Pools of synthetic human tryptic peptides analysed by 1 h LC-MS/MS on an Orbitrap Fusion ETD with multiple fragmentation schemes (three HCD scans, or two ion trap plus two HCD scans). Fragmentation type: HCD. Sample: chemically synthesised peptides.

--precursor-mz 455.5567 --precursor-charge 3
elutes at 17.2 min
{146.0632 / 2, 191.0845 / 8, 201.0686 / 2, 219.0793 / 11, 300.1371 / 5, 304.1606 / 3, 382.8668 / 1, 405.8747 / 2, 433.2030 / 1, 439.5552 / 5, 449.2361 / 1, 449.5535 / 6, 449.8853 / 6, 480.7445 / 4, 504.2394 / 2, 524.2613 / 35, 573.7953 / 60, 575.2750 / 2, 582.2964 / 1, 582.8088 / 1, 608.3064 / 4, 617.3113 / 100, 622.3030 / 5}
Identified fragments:
617.3113	y12++
573.7953	y11++
524.2613	y10++
219.0793	b2+
191.0845	a2+
449.8853	precursor-NH3+++
449.5535	precursor-H2O+++
300.1371	b3-H2O+
480.7445	y9++
608.3064	y12-H2O++
304.1606	y2+
575.2750	y5+
201.0686	b2-H2O+
504.2394	y4+
382.8668	y11+++
433.2030	y3+
Putative peptide: MSVSARSAAAEER - 0.99
Modifications: none
Chemical formula: C53H93N19O21S
Calculated monoisotopic mass: 1363.6514 Da
Share of listed intensity explained: 94%
Observed mass: 1363.648 Da